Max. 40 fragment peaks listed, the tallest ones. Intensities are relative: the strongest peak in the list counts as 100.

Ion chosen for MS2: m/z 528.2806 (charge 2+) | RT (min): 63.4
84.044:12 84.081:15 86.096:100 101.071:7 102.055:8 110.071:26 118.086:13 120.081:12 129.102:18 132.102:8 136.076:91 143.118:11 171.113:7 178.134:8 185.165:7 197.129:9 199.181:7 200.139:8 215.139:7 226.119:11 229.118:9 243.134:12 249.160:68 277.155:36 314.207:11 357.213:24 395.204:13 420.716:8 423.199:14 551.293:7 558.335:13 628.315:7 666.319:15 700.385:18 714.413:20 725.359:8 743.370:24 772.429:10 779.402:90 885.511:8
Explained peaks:
m/z 132.102: y1 +L
m/z 357.213: y3 +PQ
m/z 551.293: y5 +GH
m/z 666.319: y6 +D
m/z 779.402: y7 +L
m/z 277.155: b2 +YI
m/z 243.134: y2-NH3
m/z 249.160: a2
m/z 226.119: internal PQ
m/z 229.118: internal LD
m/z 423.199: internal LDGH
m/z 84.044: immonium Q-NH3
m/z 86.096: immonium L/I
m/z 101.071: immonium Q
m/z 110.071: immonium H
m/z 136.076: immonium Y
Hits:
1. YILDGHPQL - secure, 99%
Elemental formula: C49H74N12O14
Theoretical neutral mass: 1054.5447 Da
Mass error: +1.8 ppm
Intensity explained: 66%
Backbone bonds with an ion: 5 of 8
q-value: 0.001
Protein: CUB and sushi domain-containing protein 3 (CSMD3, Q7Z407)
Protein positions: 208-216
Species: Homo sapiens
Order taken from the database: Y1-I2, G5-H6, P7-Q8

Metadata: Organism(s): Homo sapiens. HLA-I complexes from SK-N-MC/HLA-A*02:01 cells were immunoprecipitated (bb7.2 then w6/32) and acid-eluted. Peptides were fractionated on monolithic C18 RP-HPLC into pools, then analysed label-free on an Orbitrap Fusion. Experimental condition: run type: fraction series; strain: SK-N-MC expressing HLA-A*02:01; material: cells; health: Ewing sarcoma; treatment: interferon gamma; dose: 100 IU/mL; time: 24 h; extract: HLA class I peptides (bb7.2 immunoprecipitation); fraction: 10. No protease was used to prepare these peptides. Acquisition details: instrument Orbitrap Fusion, fragmentation HCD.